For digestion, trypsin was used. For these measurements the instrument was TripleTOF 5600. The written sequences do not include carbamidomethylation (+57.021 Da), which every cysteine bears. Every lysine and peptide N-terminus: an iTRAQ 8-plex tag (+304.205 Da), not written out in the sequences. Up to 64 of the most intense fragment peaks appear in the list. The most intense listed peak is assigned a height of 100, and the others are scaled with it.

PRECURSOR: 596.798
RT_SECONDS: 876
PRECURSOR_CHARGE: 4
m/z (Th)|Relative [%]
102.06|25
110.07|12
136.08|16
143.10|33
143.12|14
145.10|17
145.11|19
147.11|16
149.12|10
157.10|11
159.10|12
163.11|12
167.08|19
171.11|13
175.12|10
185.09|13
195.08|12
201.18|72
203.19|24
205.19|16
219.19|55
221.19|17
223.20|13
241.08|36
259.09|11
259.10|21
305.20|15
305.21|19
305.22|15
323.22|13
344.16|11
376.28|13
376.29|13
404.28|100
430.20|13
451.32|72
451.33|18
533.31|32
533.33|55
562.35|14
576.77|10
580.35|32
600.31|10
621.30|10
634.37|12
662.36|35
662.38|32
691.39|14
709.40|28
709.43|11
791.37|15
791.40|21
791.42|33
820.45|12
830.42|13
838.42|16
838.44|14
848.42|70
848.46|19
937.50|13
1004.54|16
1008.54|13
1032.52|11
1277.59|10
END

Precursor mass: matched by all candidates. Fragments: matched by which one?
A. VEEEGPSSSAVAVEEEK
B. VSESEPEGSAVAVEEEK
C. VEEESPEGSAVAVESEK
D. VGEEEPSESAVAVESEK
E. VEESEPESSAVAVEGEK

The answer is A, VEEEGPSSSAVAVEEEK.

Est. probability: 99%
Annotated peaks:
305.21  whole tag
376.29  a1
404.28  b1
451.32  y1
533.33  b2
562.35  y2-H2O
580.35  y2
634.37  a3
662.36  b3
691.39  y3-H2O
709.40  y3
791.40  b4
820.45  y4-H2O
830.42  b5-H2O
838.44  y4
848.42  b5
937.50  y5
1008.54  y6
1032.52  b7
1277.59  b10